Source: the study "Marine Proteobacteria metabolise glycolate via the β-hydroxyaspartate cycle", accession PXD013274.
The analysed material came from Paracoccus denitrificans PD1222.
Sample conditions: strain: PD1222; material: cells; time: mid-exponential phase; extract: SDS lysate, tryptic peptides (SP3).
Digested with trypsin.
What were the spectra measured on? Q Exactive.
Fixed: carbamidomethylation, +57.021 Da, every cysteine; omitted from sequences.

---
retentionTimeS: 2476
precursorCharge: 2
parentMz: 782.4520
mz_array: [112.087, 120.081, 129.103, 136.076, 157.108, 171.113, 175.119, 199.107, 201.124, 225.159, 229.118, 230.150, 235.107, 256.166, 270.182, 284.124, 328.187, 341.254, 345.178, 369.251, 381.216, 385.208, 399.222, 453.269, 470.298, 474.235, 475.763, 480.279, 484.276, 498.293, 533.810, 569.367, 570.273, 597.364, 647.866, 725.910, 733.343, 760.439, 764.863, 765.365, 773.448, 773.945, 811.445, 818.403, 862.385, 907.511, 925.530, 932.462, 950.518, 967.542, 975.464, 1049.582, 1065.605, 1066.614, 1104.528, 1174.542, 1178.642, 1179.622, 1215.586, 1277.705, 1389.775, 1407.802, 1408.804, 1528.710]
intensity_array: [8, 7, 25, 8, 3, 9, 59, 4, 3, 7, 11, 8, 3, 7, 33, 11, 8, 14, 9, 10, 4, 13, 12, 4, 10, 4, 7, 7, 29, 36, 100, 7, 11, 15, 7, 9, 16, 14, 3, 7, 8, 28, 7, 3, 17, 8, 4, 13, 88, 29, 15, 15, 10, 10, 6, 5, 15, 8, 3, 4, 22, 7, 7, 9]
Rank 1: LGVVEVPTNRPVQR
Match confidence: 0.99
Formula: C68H118N22O20; Calculated mass: 1562.8893 Da; Precursor error: +0.1 ppm; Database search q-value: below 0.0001; Protein match: Protein translocase subunit SecA (secA, A1B592); Residues: 397-410; Taxon: Paracoccus denitrificans; Precursor neutral mass: 1562.889 Da
Fragment annotation: 175.12 (y1+); 967.54 (y8+); 484.28 (y8++); 1066.61 (y9+); 533.81 (y9++); 647.87 (y11++); 725.91 (y13++); 171.11 (b2+); 270.18 (b3+); 369.25 (b4+); 498.29 (b5+); 597.36 (b6+); 1065.61 (b10+); 1389.78 (b13+); 157.11 (y1-H2O+); 950.52 (y8-NH3+); 475.76 (y8-NH3++); 1049.58 (y9-NH3+); 1277.71 (y11-NH3+); 480.28 (b5-H2O+); 341.25 (a4+); 470.30 (a5+); 569.37 (a6+); 773.45 (precursor-H2O++); 773.95 (precursor-NH3++); 199.11 (int. PT); 201.12 (int. VE-CO); 229.12 (int. VE); 256.17 (int. GVV); 328.19 (int. VVE); 385.21 (int. GVVE); 112.09 (immonium R-NH3)
Further peaks fit a co-eluting peptide: TKDPTFQPEGAAQLEYGSHNR (3+), giving 230.15 (b2+); 345.18 (b3+); 570.27 (y5+); 733.34 (y6+); 818.40 (b7+); 862.39 (y7+); 975.46 (y8+); 1528.71 (y14+)